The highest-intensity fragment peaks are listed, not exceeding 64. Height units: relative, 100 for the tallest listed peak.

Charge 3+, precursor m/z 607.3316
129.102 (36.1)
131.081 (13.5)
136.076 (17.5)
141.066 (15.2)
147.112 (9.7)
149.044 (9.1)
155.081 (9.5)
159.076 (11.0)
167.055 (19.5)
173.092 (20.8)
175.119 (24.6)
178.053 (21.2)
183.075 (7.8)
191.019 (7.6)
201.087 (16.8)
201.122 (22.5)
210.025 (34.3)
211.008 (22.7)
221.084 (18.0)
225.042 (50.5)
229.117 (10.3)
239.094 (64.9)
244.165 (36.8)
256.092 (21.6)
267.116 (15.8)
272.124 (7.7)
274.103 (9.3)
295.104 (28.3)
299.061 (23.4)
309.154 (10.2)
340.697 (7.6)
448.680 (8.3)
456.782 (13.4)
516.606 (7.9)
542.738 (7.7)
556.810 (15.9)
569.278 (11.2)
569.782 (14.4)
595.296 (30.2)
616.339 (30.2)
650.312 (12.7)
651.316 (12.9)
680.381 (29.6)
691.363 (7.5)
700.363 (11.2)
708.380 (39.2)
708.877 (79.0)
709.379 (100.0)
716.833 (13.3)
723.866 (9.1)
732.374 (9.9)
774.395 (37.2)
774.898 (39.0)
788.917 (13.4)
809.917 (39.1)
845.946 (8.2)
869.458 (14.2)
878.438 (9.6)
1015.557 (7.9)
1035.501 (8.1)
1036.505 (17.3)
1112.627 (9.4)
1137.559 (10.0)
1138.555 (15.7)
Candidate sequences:
1. FRGFSIPEC[Carbamidomethyl]QKLLPK	probable, 90%
PTMs: carbamidomethylation on C9
Formula: C84H134N22O21S
Explained intensity: 18%
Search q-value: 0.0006
Organism: Homo sapiens
Residues the ladder does not order: F1-S5, E8-L12
Matched peaks:
147.112,y1 +K
244.165,y2 +P
1015.557,y8
556.810,y9^2+ +P
595.296,b5
708.380,b6 +I
732.374,b12^2+
788.917,b13^2+ +L
129.102,y1-18
723.866,b12-17^2+
680.381,a6

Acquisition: Species in the dataset: Homo sapiens and Mus musculus. Proteins were subjected to digestion with trypsin. Note that the instrument was Q Exactive.